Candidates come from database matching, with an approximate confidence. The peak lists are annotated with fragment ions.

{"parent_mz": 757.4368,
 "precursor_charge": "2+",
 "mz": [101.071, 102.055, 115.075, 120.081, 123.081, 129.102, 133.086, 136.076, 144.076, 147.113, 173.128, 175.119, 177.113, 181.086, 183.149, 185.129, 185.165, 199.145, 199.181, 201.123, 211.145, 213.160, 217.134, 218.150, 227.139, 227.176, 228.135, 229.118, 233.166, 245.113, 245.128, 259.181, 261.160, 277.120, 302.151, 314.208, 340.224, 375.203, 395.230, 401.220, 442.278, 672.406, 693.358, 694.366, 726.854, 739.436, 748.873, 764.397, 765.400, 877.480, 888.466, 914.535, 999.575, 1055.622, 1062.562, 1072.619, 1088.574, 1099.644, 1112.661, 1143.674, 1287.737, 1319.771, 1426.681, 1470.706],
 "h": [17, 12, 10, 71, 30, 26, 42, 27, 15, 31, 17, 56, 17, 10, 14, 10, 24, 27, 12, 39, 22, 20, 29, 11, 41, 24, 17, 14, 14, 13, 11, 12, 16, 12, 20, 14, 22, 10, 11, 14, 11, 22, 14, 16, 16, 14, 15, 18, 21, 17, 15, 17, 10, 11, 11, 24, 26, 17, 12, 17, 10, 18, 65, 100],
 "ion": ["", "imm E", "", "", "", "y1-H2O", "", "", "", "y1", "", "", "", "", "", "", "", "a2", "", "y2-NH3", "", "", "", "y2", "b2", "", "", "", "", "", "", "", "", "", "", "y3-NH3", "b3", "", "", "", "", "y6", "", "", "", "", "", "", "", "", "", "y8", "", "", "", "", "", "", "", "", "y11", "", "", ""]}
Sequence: (+26)-TVLIM(ox)ELINNIAK
Posterior probability: 80%
Not ruled out: nothing close
Precursor neutral mass: 1512.859 Da

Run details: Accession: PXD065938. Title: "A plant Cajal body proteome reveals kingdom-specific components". Organism of origin: Nicotiana benthamiana. The sample: material: leaf nuclear fractions and isolated Cajal bodies; extract: fluorescence-activated sorted nuclei and particles, crosslink reversed; method: label-free, Orbitrap Exploris 480, top20 HCD; pooled peak list. The protease used was trypsin. Fragment peaks have been charge-reduced to 1+ wherever their charge could be determined.